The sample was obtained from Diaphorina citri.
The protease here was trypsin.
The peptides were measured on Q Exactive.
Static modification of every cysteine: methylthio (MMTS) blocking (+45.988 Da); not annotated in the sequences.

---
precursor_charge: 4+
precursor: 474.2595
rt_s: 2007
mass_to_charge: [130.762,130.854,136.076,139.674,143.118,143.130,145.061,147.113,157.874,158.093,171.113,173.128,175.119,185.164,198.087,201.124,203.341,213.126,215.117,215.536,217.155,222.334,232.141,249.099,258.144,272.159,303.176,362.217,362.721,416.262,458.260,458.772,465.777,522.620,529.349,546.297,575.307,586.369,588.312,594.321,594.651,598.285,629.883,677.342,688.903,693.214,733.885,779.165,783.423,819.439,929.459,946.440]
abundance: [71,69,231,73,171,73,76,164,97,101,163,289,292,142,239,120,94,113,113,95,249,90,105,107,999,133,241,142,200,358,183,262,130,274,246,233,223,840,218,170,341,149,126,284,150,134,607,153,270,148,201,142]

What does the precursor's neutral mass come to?
In daltons, 1893.009, from (m/z − 1.00728) × 4.

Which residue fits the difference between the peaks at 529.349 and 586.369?
The two peaks differ by 57.020; this matches glycine (G), residue mass 57.021.

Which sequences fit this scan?
1) LGSAVITREDEHGLALGR (99%)

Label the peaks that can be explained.
175.119 y1, 232.141 y2, 416.262 y4, 529.349 y5, 586.369 y6, 362.217 y7 2+, 677.342 y12 2+, 733.885 y13 2+, 783.423 y14 2+, 522.620 y14 3+, 546.297 y15 3+, 575.307 y16 3+, 594.321 y17 3+, 171.113 b2, 258.144 b3, 158.093 y1-NH3, 215.117 y2-NH3, 143.118 a2, 145.061 int(GS), 594.651 y17 3+ M+1

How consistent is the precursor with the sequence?
The calculated m/z comes out at 474.2590, for an error of +1.1 ppm.

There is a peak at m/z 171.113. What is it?
The ion b2 gives the peak at m/z 171.113; it corresponds to the first 2 residues (LG), charge 1+.

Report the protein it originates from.
Delta-1-pyrroline-5-carboxylate synthase (LOC103511889, A0A3Q0J2Y8), residues 94 to 111.

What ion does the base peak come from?
m/z 258.144, ion b3, the first 3 residues (LGS), charge 1+.